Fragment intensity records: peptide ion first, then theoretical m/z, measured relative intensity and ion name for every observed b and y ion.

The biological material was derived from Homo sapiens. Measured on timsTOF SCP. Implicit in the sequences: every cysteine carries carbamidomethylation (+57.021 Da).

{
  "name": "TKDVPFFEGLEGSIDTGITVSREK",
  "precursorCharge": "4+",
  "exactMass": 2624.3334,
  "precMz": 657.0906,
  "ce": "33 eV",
  "productMz": [1105.58, 1097.55, 1043.03, 1021.50, 1004.50, 990.56, 969.49, 964.48, 895.96, 889.51, 835.43, 832.49, 831.44, 746.39, 719.40, 688.37, 681.86, 660.83, 653.35, 618.36, 609.84, 553.30, 541.30, 519.29, 511.25, 495.78, 482.74, 445.26, 444.25, 418.22],
  "abundance": [15, 19, 52, 25, 26, 26, 34, 41, 55, 33, 54, 50, 71, 64, 49, 29, 68, 78, 63, 61, 42, 5, 37, 48, 43, 68, 69, 42, 13, 100],
  "ann": ["y10", "b21^2", "y19^2", "b9", "b19^2", "y9", "y18^2", "b8", "y17^2", "y8", "b7", "y7", "y16^2", "y14^2", "y6", "b6", "y13^2", "b12^2", "y12^2", "y5", "y11^2", "y10^2", "b5", "y4", "b9^2", "y9^2", "b8^2", "y8^2", "b4", "b7^2"]
}

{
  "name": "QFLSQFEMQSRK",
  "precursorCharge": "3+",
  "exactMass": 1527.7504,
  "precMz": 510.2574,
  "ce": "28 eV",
  "productMz": [1140.55, 925.46, 778.39, 700.85, 649.35, 627.32, 570.78, 527.26, 518.30, 463.23, 303.21],
  "abundance": [21, 26, 32, 49, 28, 33, 100, 39, 53, 62, 17],
  "ann": ["y9", "y7", "y6", "y11^2", "y5", "y10^2", "y9^2", "y8^2", "y4", "y7^2", "y2"]
}

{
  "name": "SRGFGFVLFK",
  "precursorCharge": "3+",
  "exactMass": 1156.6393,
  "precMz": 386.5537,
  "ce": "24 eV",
  "productMz": [864.47, 751.39, 710.42, 653.40, 652.32, 506.33, 506.27, 505.25, 448.23, 407.27, 327.20, 326.66, 301.16, 294.18, 244.14],
  "abundance": [4, 12, 4, 7, 78, 31, 2, 100, 31, 55, 15, 12, 10, 53, 12],
  "ann": ["b8", "b7", "y6", "y5", "b6", "y4", "b9^2", "b5", "b4", "y3", "y5^2", "b6^2", "b3", "y2", "b2"]
}

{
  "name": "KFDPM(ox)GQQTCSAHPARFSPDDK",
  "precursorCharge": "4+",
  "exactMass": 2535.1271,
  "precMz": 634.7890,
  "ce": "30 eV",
  "productMz": [820.37, 794.86, 744.34, 692.31, 684.29, 516.76, 391.20, 346.66, 318.15],
  "abundance": [29, 76, 91, 24, 66, 66, 75, 70, 100],
  "ann": ["b7", "y14^2", "y13^2", "b6", "b12^2", "y9^2", "b3", "b6^2", "b5^2"]
}

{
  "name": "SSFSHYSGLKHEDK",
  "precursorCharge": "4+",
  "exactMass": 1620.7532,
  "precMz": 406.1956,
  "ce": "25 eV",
  "productMz": [913.47, 709.29, 650.82, 607.30, 546.23, 538.77, 528.24, 409.17, 391.18, 385.21],
  "abundance": [20, 15, 67, 71, 43, 100, 84, 38, 28, 64],
  "ann": ["y8", "b6", "y11^2", "y10^2", "b5", "y9^2", "y4", "b4", "y3", "y6^2"]
}

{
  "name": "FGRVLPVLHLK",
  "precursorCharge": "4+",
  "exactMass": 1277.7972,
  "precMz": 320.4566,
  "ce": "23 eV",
  "productMz": [609.41, 573.35, 510.34, 460.27, 397.26, 361.20],
  "abundance": [54, 18, 29, 57, 53, 100],
  "ann": ["y5", "b5", "y4", "b4", "y3", "b3"]
}